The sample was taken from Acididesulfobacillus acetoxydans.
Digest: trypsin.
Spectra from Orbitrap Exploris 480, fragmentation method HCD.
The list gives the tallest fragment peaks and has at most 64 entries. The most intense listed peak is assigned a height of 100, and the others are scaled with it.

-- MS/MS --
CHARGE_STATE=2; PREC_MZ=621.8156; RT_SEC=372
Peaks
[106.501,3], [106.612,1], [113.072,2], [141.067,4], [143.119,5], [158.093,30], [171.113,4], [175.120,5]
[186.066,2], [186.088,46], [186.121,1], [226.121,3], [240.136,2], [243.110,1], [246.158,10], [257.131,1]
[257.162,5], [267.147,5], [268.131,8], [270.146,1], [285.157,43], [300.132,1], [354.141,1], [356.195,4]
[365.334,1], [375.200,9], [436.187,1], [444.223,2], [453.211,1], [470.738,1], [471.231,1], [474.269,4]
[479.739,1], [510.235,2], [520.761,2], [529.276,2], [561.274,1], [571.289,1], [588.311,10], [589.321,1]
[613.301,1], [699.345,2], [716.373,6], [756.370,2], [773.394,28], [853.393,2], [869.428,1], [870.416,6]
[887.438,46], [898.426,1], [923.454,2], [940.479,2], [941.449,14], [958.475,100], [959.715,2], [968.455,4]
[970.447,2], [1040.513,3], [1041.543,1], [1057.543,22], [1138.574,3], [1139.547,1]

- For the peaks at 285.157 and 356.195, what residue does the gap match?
  Gap 71.038: alanine (A), residue mass 71.037.

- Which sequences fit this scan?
  NAVANGQNVEAR [99%]

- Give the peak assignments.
  143.119 [int(AV-CO)] | 158.093 [a2] | 171.113 [int(AV)] | 175.120 [y1] | 186.088 [b2] | 243.110 [int(QN)] | 246.158 [y2] | 257.162 [a3] | 267.147 [b3-H2O] | 268.131 [b3-NH3] | 285.157 [b3] | 300.132 [int(NGQ)] | 356.195 [b4] | 375.200 [y3] | 444.223 [y8²⁺] | 453.211 [b5-NH3] | 470.738 [y9-H2O²⁺] | 471.231 [y9-NH3²⁺] | 474.269 [y4] | 479.739 [y9²⁺] | 510.235 [b6-NH3] | 520.761 [y10-NH3²⁺] | 529.276 [y10²⁺] | 571.289 [y5-NH3] | 588.311 [y5] | 613.301 [p-NH3²⁺] | 699.345 [y6-NH3] | 716.373 [y6] | 756.370 [y7-NH3] | 773.394 [y7] | 869.428 [y8-H2O] | 870.416 [y8-NH3] | 887.438 [y8] | 941.449 [y9-NH3] | 958.475 [y9] | 1040.513 [y10-NH3] | 1057.543 [y10]

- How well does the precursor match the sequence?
  By calculation the m/z is 621.8129, which means an error of +4.3 ppm.

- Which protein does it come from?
  1,3-propanediol dehydrogenase (DEACI_0773, A0A8S0VVU0), residues 233 to 244.

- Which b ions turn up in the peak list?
  b2, b3 and b4.